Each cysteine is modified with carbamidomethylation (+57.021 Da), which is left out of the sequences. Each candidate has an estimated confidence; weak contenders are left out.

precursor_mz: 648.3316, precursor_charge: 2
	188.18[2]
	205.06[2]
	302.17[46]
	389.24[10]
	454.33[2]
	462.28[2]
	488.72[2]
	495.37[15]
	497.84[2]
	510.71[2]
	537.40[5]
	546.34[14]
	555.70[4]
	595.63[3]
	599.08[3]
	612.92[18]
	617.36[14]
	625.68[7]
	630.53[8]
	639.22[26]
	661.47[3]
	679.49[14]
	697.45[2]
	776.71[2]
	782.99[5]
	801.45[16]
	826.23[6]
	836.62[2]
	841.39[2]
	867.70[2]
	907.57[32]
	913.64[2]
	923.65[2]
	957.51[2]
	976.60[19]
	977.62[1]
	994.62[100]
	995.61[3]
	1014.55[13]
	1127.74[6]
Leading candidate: APIGRPSPMSPW [99%]
Modified residues: none
Elemental formula: C59H90N16O15S
Theoretical neutral mass: 1294.6492 Da
Matched intensity: 85%
Bond coverage: 9 of 11
From protein: Large ribosomal subunit protein uL2 (rplB, A6QJ89)
Protein positions: 239-250
Taxon: Staphylococcus aureus
Peptide ends: one end was not made by the enzyme
Stretches of unproven order: P6-S7, P8-M9
Peak labels: 205.06 y1, 302.17 y2, 389.24 y3, 617.36 y5, 801.45 y7, 957.51 y8, 1014.55 y9, 1127.74 y10, 612.92 y11++, 495.37 b5, 679.49 b7, 907.57 b9, 454.33 b9++, 994.62 b10, 497.84 b10++, 546.34 b11++, 661.47 b7-H2O, 976.60 b10-H2O, 639.22 precursor-H2O++, 995.61 b10 M+1

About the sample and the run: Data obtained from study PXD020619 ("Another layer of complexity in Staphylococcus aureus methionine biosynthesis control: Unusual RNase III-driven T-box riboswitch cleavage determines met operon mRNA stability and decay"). Organism of origin: Staphylococcus aureus subsp. aureus str. Newman. Recorded for this sample: strain: Newman; material: cells; medium: chemically defined medium without methionine; treatment: methionine addition after methionine deprivation; dose: 10 mM methionine. Cleaved with trypsin. Expect fragment mass errors of up to 0.5 m/z.